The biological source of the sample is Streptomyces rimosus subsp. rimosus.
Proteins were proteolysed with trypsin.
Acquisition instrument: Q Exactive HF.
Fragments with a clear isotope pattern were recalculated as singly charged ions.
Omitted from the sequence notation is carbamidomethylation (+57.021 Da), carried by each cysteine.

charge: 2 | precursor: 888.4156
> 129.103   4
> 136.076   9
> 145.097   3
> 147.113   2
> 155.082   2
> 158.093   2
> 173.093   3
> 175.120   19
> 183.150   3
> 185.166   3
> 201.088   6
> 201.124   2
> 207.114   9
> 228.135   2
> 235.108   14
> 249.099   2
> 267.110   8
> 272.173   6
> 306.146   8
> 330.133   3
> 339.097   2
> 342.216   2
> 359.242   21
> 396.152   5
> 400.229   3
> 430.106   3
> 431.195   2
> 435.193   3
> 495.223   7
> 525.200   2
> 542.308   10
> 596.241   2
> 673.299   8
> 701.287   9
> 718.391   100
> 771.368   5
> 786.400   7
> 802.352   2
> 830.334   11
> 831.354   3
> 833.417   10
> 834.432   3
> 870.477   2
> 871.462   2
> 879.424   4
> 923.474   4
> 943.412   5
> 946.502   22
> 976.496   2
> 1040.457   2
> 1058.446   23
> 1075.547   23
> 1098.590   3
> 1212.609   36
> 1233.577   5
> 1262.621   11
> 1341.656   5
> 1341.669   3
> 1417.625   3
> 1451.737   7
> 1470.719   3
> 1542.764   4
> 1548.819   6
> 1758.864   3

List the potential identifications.
AYAEEHELDPFDAIR (99%)

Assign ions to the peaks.
175.120,y1
359.242,y3
718.391,y6
833.417,y7
946.502,y8
1075.547,y9
1212.609,y10
1341.656,y11
771.368,y13^2
235.108,b2
306.146,b3
435.193,b4
701.287,b6
830.334,b7
943.412,b8
1058.446,b9
158.093,y1-17
342.216,y3-17
207.114,a2
673.299,a6
173.093,internal-AE-28
201.088,internal-AE
249.099,internal-EH-18
267.110,internal-EH
330.133,internal-AEE
396.152,internal-EEH
431.195,internal-PFDA
495.223,internal-HELD
136.076,Imm-Y

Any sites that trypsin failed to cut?
None present.

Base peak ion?
At m/z 718.391 the ion is y6, which denotes the last 6 residues (PFDAIR), charge 1+.